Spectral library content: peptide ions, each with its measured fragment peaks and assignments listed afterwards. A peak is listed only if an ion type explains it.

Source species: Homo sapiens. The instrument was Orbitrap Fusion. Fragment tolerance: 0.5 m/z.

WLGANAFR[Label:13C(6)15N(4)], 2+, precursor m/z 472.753
759.37 (176) "y7 iso1"
758.38 (434) "y7"
646.27 (284) "y6 iso1"
645.29 (999) "y6"
627.31 (62) "y6-H2O"
589.33 (56) "y5 iso1"
588.33 (138) "y5"
517.27 (69) "y4"
500.29 (34) "y4-NH3"
428.18 (30) "b4"
403.17 (50) "y3"
332.20 (38) "y2"
314.12 (160) "y2-H2O"
300.13 (45) "b2"
272.15 (411) "a2"
185.11 (215) "y1"
167.11 (65) "y1-H2O"
120.12 (112) "F immonium"
Conf.: confident

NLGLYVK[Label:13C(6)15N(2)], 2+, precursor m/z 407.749
700.36 (37) "y6"
588.32 (73) "y5 iso1"
587.30 (306) "y5"
530.30 (63) "y4"
418.22 (36) "y3 iso1"
417.21 (229) "y3"
294.13 (155) "y5^2"
268.10 (31) "b3-NH3"
254.14 (364) "y2"
228.12 (82) "b2"
211.10 (47) "b2-NH3"
200.14 (868) "a2"
155.09 (782) "y1"
136.17 (999) "Y immonium"
Conf.: confident